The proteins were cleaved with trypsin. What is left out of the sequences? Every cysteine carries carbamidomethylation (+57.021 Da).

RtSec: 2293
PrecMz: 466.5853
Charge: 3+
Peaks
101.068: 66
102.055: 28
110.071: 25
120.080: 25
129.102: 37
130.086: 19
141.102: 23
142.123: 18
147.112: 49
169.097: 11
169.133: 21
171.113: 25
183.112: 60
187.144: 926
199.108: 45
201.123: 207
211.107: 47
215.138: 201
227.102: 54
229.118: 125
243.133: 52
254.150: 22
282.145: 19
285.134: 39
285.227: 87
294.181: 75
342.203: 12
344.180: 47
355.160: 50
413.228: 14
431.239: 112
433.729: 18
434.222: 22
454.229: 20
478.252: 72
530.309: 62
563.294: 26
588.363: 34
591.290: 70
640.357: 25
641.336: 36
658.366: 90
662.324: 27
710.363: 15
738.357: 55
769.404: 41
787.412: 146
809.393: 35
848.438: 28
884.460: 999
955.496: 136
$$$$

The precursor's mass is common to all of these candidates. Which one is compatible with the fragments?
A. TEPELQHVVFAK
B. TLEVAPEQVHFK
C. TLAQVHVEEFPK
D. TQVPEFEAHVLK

TLEVAPEQVHFK (B).

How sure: 99%
Assignments:
102.055 → imm(E)
110.071 → imm(H)
120.080 → imm(F)
129.102 → y1-H2O
130.086 → y1-NH3
141.102 → internal AP-CO
147.112 → y1
169.097 → internal AP
171.113 → internal VA
187.144 → a2
199.108 → internal PE-CO
201.123 → internal EV-CO
211.107 → internal EV-H2O
215.138 → b2
227.102 → internal PE
229.118 → internal EV
243.133 → internal LE
285.134 → internal HF
294.181 → y2
342.203 → internal LEV
344.180 → b3
355.160 → internal PEQ
413.228 → y3-H2O
431.239 → y3
433.729 → y7-H2O++
434.222 → y7-NH3++
454.229 → internal PEQV
478.252 → y8++
530.309 → y4
591.290 → internal PEQVH
641.336 → y5-NH3
658.366 → y5
738.357 → internal PEQVHF
769.404 → y6-H2O
787.412 → y6
884.460 → y7
955.496 → y8